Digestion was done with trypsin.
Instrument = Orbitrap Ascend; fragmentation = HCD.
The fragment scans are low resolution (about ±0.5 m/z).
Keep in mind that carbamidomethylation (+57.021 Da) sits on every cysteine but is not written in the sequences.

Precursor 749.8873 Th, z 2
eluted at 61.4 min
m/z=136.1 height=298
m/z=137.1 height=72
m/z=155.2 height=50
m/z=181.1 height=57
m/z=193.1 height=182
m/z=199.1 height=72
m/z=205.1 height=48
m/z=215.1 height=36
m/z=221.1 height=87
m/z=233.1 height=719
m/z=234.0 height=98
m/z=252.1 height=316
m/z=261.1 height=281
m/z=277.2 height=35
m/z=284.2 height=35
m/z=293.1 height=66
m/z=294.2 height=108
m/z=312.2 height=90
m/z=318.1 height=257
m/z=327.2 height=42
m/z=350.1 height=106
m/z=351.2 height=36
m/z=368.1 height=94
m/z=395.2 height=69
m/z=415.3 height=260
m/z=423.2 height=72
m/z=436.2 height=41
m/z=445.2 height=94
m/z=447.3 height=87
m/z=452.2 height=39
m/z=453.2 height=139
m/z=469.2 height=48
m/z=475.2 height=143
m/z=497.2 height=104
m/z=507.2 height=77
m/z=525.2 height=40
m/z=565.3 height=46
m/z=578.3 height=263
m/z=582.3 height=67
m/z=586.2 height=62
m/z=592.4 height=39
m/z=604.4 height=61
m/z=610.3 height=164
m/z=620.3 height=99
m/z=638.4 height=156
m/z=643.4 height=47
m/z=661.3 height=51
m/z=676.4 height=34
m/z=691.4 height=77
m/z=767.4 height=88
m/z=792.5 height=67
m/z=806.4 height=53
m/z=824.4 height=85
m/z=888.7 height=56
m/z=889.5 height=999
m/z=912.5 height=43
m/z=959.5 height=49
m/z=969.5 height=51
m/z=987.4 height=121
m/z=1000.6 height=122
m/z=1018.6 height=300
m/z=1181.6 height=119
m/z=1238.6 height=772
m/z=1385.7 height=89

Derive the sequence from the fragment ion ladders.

Precursor at m/z 749.8873 and 2+, hence neutral mass 1497.760 Da.

y ladder as read from the C-terminus, with water plus a proton (19.018) as the base:
y? 155.2: +136.2 = an unread stretch
y? 252.1: +96.9 = P
y? 415.3: +163.2 = Y
y? 578.3: +163.0 = Y
y? 691.4: +113.1 = L/I
y? 792.5: +101.1 = T
y? 889.5: +97.0 = P
y? 1018.6: +129.1 = E
y? 1181.6: +163.0 = Y
y? 1238.6: +57.0 = G
y? 1385.7: +147.1 = F
Remaining mass between the last y ion and MH+: 113.1 = L/I

The b ladder begins at 1.007 (a proton) and is read from the N-terminus:
b2 261.1: +260.1 = maybe E + M, or F + L/I, or L/I + M(+15.99), or P + Y; order not shown
b3 318.1: +57.0 = G
b5 610.3: +292.2 = maybe E + Y; order not shown

Sequence with mass gaps: LFGYEPTLYYP<136.2>. L is written for L/I.

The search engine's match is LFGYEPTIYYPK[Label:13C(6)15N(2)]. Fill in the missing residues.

The gap of 136.2 is K[Label:13C(6)15N(2)], calculated 136.109.
Whole peptide: calculated 1497.764 Da, measured 1497.760.

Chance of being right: 0.99
Fragment annotation: Y immonium at 136.1 | y1+ at 155.2 | a2+ at 233.1 | y2+ at 252.1 | b2+ at 261.1 | b3+ at 318.1 | y3+ at 415.3 | y7-H2O++ at 436.2 | y7++ at 445.2 | a4+ at 453.2 | y4+ at 578.3 | a5+ at 582.3 | b5-H2O+ at 592.4 | b5+ at 610.3 | y5+ at 691.4 | y6+ at 792.5 | y7+ at 889.5 | y8-H2O+ at 1000.6 | y8+ at 1018.6 | y9+ at 1181.6 | y10+ at 1238.6 | y11+ at 1385.7